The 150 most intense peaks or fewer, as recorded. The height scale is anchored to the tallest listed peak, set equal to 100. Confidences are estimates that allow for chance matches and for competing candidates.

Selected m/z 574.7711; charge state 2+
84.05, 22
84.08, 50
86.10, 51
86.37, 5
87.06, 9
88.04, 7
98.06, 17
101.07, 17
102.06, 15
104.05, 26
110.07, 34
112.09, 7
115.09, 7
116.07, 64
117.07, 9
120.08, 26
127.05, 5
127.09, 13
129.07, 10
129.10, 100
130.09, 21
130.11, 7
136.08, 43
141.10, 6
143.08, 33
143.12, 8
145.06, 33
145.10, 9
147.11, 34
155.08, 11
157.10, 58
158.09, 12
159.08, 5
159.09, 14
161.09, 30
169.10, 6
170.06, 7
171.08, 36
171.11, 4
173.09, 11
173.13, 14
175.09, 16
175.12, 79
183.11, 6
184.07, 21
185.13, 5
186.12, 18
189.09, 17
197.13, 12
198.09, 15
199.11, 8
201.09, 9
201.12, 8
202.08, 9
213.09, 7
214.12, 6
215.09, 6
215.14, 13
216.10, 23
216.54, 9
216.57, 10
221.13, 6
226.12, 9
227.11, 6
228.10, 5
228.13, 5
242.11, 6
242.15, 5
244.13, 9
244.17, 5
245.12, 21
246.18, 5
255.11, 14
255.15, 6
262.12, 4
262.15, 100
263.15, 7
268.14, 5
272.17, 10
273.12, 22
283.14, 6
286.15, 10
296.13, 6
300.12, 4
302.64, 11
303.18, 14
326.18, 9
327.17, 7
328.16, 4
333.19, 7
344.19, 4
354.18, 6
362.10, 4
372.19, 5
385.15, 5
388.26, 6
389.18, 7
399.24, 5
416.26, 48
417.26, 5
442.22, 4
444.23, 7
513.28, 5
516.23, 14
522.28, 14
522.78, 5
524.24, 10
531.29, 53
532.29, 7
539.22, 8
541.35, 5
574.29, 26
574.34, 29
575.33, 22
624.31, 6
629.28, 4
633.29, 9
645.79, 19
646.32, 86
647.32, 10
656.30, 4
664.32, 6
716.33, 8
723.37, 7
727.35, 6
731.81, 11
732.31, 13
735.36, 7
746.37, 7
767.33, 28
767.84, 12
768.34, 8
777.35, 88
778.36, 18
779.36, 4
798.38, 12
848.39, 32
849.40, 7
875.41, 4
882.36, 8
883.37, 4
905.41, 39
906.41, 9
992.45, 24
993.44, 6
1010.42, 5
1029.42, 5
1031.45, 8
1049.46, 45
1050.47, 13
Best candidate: VGSGAMDDLQR
Conf.: 99%
Lower-ranked matches: nothing close
Modified residues: none
Calculated monoisotopic mass: 1147.5292 Da
Precursor mass error: -1.3 ppm
Share of listed intensity explained: 47%
Bond coverage: 10 of 10
Taxon: Echinococcus multilocularis
Measured neutral mass: 1147.528 Da
Residues the ladder does not order: none
Assigned peaks: y(1) +R 175.12 | y(2) +Q 303.18 | y(3) +L 416.26 | y(4) +D 531.29 | y(5) +D 646.32 | y(6) +M 777.35 | y(6)^2 389.18 | y(7) +A 848.39 | y(8) +G 905.41 | y(9) +S 992.45 | y(10) +G 1049.46 | b(2) +VG 157.10 | b(3) +S 244.13 | b(5) +GA 372.19 | y(1)-NH3 158.09 | y(2)-NH3 286.15 | y(3)-NH3 399.24 | y(4)-H2O 513.28 | y(5)-NH3 629.28 | y(10)-H2O 1031.45 | y(10)-H2O^2 516.23 | b(3)-H2O 226.12 | b(4)-H2O 283.14 | b(5)-H2O 354.18 | a(2) 129.10 | a(5) 344.19 | internal GS-CO 117.07 | internal GS-H2O 127.05 | internal GA 129.07 | internal GS 145.06 | internal GSG-H2O 184.07 | internal SGA-H2O 198.09 | internal GSG 202.08 | internal SGA 216.10 | internal LQ 242.15 | internal GSGA 273.12 | internal MDD 362.10 | immonium Q-NH3 84.05 | immonium L/I 86.10 | immonium D 88.04 | immonium Q 101.07 | immonium M 104.05 | immonium R-NH3 112.09 | a(2) iso1 130.11 | y(3) iso1 417.26 | y(4) iso1 532.29 | y(5) iso1 647.32 | y(6) iso1 778.36 | y(6) iso2 779.36 | y(8) iso1 906.41 | y(10) iso1 1050.47

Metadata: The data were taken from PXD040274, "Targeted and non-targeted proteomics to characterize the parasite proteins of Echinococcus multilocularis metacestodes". The origin of the sample is Echinococcus multilocularis. Experimental condition: material: metacestode vesicle tissue; method: nanoLC C18, Q Exactive, data-dependent label-free. Enzyme used for proteolysis: trypsin. Fragmented by HCD.